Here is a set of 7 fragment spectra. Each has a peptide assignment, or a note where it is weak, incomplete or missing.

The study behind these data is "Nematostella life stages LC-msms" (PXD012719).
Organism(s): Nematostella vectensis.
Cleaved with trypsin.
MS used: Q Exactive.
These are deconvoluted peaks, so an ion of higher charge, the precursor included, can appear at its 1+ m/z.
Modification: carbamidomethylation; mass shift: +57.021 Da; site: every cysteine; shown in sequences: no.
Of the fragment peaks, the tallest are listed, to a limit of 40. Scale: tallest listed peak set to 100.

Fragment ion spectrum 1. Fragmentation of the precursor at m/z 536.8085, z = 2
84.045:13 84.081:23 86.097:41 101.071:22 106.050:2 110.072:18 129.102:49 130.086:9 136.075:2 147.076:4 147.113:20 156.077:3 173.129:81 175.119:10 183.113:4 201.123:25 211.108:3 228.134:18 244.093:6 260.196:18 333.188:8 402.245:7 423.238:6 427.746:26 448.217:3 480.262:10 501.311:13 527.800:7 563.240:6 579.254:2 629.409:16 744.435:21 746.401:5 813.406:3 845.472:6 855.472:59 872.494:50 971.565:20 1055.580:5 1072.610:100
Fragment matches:
147.11 → y1 +K
629.41 → y5
744.44 → y6 +D
872.49 → y8 +AG
971.57 → y9 +V
201.12 → b2 +TV
129.10 → y1-18
130.09 → y1-17
855.47 → y8-17
427.75 → y8-18^2+
183.11 → b2-18
173.13 → a2
527.80 → p-18^2+
1072.61 → p
228.13 → int VQ
244.09 → int AGD
84.05 → imm(Q-17)
84.08 → imm(K-17)
101.07 → imm(Q)
What it could be:
1. TVAGDVQVRK 85%
2. other 15%

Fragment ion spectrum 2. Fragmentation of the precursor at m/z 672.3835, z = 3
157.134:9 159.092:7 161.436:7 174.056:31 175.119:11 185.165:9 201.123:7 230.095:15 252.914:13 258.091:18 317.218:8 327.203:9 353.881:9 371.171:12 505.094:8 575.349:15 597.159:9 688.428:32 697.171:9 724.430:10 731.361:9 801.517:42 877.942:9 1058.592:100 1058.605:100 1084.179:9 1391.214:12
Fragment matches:
175.12 → y1 +R
575.35 → y5
688.43 → y6 +L
801.52 → y7 +I
1058.61 → y9 +PC
731.36 → b6
371.17 → int LPC
What it could be:
1. QNLFVELLPCILSLSIR 90%

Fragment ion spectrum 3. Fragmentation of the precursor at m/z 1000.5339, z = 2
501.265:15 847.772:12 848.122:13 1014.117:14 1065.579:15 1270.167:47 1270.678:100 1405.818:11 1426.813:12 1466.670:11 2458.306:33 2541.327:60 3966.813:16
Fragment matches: no ion series assigned
What it could be: not identified

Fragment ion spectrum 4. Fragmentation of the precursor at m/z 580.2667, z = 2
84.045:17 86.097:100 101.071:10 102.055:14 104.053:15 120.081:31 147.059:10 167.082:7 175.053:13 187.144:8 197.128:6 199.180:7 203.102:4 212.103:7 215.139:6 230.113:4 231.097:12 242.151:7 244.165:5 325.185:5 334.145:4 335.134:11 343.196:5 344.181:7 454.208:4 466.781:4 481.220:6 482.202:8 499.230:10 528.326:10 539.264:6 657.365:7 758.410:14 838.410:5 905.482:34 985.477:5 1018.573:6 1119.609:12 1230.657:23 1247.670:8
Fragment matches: no ion series assigned
What it could be: no confident match

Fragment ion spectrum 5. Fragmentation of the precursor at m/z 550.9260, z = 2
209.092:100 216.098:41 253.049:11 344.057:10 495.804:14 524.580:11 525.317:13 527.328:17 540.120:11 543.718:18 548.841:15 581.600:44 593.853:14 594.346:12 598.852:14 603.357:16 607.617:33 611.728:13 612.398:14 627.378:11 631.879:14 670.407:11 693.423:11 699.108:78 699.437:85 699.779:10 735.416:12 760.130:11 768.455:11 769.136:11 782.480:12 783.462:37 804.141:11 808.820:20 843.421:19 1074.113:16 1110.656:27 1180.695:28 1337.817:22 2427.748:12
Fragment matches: no ion series assigned
What it could be: unknown

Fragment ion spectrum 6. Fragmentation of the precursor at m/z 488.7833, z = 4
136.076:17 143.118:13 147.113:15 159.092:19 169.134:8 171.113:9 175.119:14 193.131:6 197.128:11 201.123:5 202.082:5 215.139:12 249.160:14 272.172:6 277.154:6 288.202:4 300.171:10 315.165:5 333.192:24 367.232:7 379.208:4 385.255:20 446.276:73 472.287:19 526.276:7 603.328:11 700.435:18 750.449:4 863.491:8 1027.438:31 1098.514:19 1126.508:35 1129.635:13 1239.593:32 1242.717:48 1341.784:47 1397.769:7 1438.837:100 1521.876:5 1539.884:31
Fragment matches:
175.12 → y1 +R
1129.64 → y9
1242.72 → y10 +I
1341.78 → y11 +V
1438.84 → y12 +P
1539.88 → y13 +T
1521.88 → y13-18
215.14 → a2
What it could be:
1. ELGITPVIIRGEELKER 70%
2. other 30%

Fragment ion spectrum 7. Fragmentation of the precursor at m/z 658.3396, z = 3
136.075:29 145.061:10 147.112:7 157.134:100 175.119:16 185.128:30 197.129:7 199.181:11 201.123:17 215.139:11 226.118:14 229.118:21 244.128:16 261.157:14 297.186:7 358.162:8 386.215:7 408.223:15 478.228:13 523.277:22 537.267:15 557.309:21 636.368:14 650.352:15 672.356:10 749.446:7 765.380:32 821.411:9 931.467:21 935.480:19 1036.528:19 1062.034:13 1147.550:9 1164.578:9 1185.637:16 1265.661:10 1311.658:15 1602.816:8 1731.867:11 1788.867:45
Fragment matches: no ion series assigned
What it could be: no reliable match